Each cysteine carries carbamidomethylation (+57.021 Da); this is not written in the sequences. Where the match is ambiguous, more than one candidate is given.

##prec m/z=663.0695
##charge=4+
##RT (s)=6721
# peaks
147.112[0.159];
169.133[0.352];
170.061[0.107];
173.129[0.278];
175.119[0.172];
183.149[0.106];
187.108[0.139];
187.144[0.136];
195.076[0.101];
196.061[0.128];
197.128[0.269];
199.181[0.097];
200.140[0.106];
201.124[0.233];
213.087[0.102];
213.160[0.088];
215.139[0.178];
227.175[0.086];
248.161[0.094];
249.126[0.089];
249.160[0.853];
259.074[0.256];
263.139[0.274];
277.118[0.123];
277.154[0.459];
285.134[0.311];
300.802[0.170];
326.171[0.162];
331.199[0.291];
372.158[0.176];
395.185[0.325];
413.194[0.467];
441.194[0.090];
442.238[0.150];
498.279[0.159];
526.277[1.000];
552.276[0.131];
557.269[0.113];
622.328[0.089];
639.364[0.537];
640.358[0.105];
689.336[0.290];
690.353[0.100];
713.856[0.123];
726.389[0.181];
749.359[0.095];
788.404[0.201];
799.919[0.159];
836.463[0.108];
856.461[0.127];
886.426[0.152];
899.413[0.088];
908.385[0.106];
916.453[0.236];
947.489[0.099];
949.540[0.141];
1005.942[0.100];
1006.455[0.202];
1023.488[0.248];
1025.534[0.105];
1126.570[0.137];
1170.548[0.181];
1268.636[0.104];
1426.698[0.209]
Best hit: HFQIIPVEDDGEVFHTLDDGHTK
Certainty: high, 99%
Monoisotopic mass: 2648.2507 Da | Precursor error: -0.7 ppm | Bonds covered: 11 of 22 | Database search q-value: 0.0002 | Source protein: Growth factor receptor-bound protein 14 (Grb14, O88900) | Precursor neutral mass: 2648.249 Da
Annotated peaks: {"b4": 526.277, "b5": 639.364, "b3": 413.194, "b3-H2O": 395.185, "b2": 285.134, "y9": 1023.488, "y9-NH3": 1006.455, "y10": 1170.548, "PVE internal": 326.171, "a4": 498.279, "y1": 147.112, "y8": 886.426, "y4": 442.238, "y5": 557.269, "y18++": 1005.942, "b8-NH3": 947.489, "y2": 248.161, "b5-NH3": 622.328}
Further peaks fit a co-eluting peptide: IYITLTGVHQVPAENVQVHFTER, charge 4, m/z 663.61; its peaks: y1 175.119, b2 277.154, y4 552.276, y5 689.336, y6 788.404, y12 1426.698

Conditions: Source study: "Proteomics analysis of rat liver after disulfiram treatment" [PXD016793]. The sample was obtained from Rattus norvegicus. Sample details: strain: Sprague-Dawley; material: liver; treatment: none (standard diet alone); dose: 0 mg/kg body weight; medium: standard diet; time: 12 weeks. The digest was prepared with trypsin. For these measurements the instrument was Q Exactive and fragmentation was done by HCD.